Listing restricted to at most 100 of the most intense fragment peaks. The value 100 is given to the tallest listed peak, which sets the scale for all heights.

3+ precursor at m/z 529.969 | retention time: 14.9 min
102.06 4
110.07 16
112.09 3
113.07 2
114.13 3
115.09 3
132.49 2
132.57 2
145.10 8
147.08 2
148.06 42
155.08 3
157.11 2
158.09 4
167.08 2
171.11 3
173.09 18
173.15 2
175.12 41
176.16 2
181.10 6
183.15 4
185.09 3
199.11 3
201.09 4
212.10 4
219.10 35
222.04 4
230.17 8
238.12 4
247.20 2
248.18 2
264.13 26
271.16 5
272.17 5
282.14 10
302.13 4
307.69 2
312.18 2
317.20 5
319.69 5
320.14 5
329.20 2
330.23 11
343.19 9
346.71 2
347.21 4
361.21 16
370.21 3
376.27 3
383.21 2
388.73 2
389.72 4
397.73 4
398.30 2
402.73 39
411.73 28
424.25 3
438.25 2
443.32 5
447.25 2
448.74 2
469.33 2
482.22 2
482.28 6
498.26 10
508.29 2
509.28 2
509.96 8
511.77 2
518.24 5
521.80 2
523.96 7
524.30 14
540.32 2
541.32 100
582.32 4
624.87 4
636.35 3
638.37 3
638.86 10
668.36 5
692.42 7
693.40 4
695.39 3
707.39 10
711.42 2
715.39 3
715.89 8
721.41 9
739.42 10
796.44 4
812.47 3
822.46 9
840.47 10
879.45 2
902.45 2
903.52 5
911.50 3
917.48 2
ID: (tmt)-SPDRPNPIGLHR [almost certain]
Mods: a TMT 6/10/11-plex tag on the N-terminus; Elemental formula: C66[13C]4H115N22[15N]O19; Calculated mass: 1586.8844 Da; Share of listed intensity explained: 23%; Organism: Oceanidesulfovibrio marinus
Ions assigned: 175.12 y(1) | 312.18 y(2) | 482.28 y(4) | 692.42 y(6) | 346.71 y(6)²⁺ | 903.52 y(8) | 636.35 y(11)²⁺ | 317.20 b(1) | 343.19 b(4)²⁺ | 448.74 b(6)²⁺ | 582.32 b(9)²⁺ | 638.86 b(10)²⁺ | 707.39 b(11)²⁺ | 157.11 y(1)-H2O | 158.09 y(1)-NH3 | 521.80 y(9)-NH3²⁺ | 668.36 b(4)-NH3 | 383.21 b(5)-NH3²⁺ | 879.45 b(6)-NH3 | 523.96 p-H2O³⁺ | 524.30 p-NH3³⁺ | 110.07 immonium H | 112.09 immonium R-NH3 | 230.17 cleaved tag

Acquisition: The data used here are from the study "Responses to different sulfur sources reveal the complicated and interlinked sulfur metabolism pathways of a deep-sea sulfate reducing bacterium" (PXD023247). Taxon: Oceanidesulfovibrio marinus. Recorded for this sample: run type: fraction series; strain: CS1; material: cells. Proteins were cut into peptides with trypsin. Spectra from Q Exactive Plus, fragmentation method HCD.